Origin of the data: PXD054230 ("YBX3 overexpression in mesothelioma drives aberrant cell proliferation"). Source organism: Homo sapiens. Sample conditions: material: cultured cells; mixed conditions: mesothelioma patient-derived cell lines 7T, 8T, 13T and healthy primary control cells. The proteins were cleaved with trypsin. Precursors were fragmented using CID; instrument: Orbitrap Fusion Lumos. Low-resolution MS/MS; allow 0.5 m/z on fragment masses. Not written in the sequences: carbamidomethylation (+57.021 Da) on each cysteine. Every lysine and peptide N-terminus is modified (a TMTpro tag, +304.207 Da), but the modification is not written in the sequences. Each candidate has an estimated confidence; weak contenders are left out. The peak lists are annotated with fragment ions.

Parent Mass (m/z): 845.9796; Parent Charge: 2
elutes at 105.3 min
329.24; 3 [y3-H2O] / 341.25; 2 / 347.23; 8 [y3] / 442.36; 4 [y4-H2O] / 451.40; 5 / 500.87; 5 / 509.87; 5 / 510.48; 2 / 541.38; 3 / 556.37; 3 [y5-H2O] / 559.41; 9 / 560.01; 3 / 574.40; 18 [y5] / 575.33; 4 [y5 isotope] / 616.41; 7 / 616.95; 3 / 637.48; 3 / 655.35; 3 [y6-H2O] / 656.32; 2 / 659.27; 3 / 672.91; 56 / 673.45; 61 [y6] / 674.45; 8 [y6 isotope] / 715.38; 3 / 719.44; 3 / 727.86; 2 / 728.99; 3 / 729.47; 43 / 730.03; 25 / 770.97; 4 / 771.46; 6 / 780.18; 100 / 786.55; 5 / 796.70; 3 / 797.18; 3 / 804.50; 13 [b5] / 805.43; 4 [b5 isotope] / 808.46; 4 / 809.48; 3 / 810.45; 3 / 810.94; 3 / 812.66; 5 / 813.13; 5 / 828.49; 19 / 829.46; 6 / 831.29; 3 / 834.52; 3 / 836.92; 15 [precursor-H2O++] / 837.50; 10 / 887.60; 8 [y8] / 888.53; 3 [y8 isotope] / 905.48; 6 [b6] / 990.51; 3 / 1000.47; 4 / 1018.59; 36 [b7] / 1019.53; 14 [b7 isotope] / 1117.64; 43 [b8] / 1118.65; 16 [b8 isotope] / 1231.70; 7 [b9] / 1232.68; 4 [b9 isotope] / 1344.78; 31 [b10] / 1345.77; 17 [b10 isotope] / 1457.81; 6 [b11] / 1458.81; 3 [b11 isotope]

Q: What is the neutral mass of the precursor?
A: In daltons, 1689.945, from (m/z − 1.00728) × 2.

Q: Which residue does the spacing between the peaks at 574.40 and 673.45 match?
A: The interval measures 99.05 and matches valine (V), residue mass 99.07.

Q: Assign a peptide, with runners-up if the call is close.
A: GVDEVTIVNILTN 0.99

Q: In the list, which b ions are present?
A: b5, b6, b7, b8, b9, b10 and b11.

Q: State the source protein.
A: Annexin A2 (ANXA2, P07355), residues 50 to 62.